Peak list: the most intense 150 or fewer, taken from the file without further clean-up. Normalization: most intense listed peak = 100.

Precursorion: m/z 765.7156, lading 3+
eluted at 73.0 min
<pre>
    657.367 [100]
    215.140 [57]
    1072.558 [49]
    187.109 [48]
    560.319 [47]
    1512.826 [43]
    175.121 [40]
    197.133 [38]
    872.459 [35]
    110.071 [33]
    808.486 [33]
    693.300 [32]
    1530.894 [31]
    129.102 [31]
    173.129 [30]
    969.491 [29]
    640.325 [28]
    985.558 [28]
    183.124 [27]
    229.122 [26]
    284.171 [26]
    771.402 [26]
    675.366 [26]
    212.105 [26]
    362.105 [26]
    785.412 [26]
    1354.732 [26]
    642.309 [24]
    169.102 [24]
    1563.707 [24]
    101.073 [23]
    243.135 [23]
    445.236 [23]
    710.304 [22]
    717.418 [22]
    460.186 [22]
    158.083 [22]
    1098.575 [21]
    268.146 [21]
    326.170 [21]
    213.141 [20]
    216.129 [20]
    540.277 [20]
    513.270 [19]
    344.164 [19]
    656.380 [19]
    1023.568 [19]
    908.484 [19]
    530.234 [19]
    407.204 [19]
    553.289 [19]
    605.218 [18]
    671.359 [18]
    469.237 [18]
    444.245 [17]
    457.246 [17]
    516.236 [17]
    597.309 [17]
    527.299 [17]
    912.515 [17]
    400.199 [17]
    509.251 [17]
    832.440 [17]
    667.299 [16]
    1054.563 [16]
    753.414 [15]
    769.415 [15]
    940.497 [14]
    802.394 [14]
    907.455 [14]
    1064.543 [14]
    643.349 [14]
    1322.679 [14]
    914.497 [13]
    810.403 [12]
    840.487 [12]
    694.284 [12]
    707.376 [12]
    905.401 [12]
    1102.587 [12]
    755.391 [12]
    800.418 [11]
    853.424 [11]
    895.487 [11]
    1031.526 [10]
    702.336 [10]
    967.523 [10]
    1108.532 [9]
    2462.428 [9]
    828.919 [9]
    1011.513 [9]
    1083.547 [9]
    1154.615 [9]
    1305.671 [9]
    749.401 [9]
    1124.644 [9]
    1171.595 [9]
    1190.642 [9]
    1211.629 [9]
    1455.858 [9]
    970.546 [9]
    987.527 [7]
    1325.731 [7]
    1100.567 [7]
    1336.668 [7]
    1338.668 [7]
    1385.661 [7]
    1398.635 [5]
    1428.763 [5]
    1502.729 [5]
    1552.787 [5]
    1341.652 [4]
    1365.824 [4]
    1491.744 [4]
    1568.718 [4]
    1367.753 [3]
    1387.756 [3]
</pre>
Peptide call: LTMDDYQGVTVSLTNPGGIGTR (90%)
Modified residues: none
Precursor error: +1.6 ppm
Matched intensity: 24%
Bonds covered: 9 of 21
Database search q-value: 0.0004
Taxon: Corynebacterium glutamicum
Neutral mass: 2294.125 Da
Fragment matches: 175.121 y1 +R, 560.319 y6, 657.367 y7 +P, 771.402 y8 +N, 872.459 y9 +T, 985.558 y10 +L, 1072.558 y11 +S, 1428.763 y15, 215.140 b2 +LT, 753.414 y8-H2O, 967.523 y10-H2O, 1054.563 y11-H2O, 1154.615 y12-NH3, 1354.732 y14-NH3, 212.105 internal PGG, 362.105 internal MDD, 101.073 immonium Q

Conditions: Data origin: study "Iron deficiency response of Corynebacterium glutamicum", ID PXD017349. Sampled organism(s): Corynebacterium glutamicum ATCC 13032. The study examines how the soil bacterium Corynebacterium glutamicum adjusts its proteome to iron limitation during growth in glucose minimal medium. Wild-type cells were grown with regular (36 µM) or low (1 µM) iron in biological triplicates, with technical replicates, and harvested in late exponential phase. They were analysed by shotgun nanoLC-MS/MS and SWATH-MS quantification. Cells disrupted by bead beating; soluble proteins digested in solution with trypsin; ultrafiltered through a 10 kDa filter; nanoLC-MS/MS shotgun (DDA) and SWATH-MS on a TripleTOF 6600. Conditions of this sample: strain: ATCC 13032; genotype: wild type; material: cells; medium: glucose minimal medium; time: late exponential phase; treatment: regular iron; dose: 36 µM iron. The peptides result from digestion with trypsin. Acquisition was done on TripleTOF 6600.